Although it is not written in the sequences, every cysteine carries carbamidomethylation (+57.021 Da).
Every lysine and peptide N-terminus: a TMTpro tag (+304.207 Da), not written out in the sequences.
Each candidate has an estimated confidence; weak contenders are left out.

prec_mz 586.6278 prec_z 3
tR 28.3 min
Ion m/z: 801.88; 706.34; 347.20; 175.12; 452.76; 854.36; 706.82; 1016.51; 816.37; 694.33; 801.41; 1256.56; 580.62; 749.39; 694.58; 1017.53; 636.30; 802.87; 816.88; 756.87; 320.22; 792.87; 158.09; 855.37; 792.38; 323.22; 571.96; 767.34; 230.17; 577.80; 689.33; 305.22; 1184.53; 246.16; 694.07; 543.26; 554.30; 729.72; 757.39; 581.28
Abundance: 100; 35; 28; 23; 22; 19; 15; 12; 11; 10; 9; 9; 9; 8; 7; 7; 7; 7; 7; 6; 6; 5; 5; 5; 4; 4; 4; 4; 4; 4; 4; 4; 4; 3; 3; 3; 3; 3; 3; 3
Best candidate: LRSQDSMSSDTAR 99%
Modifications: only the fixed ones | Elemental formula: C63[13C]7H121N21[15N]2O27S | Calculated mass: 1756.8699 Da | Error: -4.7 ppm | Matched intensity: 40% | Order taken from the database: L1-D5, S8-D10
Explained peaks:
706.34	b10(2+)
347.20	y3
175.12	y1
452.76	b5(2+)
854.36	y8
580.62	precursor-18(3+)
636.30	y6
756.87	b11(2+)
792.87	b12(2+) iso1
158.09	y1-17
792.38	b12(2+)
767.34	y7
305.22	intact tag
246.16	y2

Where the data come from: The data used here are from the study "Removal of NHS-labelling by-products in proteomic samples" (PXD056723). The study's record names Homo sapiens and Bos taurus. Sample conditions: strain: Expi293; material: cell line tryptic peptides; treatment: Tris quench. The peptides come from proteins digested with trypsin. Data were collected with HCD fragmentation on Orbitrap Ascend.